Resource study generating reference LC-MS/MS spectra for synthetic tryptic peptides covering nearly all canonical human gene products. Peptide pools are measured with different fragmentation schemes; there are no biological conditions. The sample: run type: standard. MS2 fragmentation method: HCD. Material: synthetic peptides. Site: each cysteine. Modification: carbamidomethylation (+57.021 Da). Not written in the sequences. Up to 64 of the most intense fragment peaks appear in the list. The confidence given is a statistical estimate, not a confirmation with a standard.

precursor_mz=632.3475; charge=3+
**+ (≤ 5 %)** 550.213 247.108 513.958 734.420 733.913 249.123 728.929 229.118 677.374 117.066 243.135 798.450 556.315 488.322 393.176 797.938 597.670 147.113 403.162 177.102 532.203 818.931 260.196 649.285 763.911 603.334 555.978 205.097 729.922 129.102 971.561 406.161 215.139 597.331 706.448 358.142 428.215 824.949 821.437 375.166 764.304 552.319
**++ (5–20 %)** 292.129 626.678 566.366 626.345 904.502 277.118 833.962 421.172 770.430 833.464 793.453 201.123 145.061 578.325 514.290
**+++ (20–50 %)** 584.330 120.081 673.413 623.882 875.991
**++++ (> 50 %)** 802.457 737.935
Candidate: SGFEEVDGVRLGYLIIK
Confidence: very strong
Formula: C87H139N21O26 | Mass error: +0.3 ppm | Explained intensity: 85% | Bond coverage: 11 of 16
Fragment assignments: {"a2": 117.066, "imm F": 120.081, "y1-18": 129.102, "b2": 145.061, "y1": 147.113, "internal GF-28": 177.102, "internal EV-28": 201.123, "internal GF": 205.097, "internal EV": 229.118, "internal FE-28": 249.123, "y2": 260.196, "internal FE": 277.118, "b3": 292.129, "a4": 393.176, "b4-18": 403.162, "internal FEE": 406.161, "b4": 421.172, "y8(2+)": 488.322, "b5-18": 532.203, "b5": 550.213, "y10(2+)": 566.366, "y15(3+)": 584.330, "y16(3+)": 603.334, "y11(2+)": 623.882, "precursor-18(3+)": 626.345, "precursor-17(3+)": 626.678, "b6": 649.285, "y12(2+)": 673.413, "y6": 706.448, "y13-18(2+)": 728.929, "y13(2+)": 737.935, "b7": 764.304, "y14-18(2+)": 793.453, "y14(2+)": 802.457, "y15(2+)": 875.991, "y16(2+)": 904.502}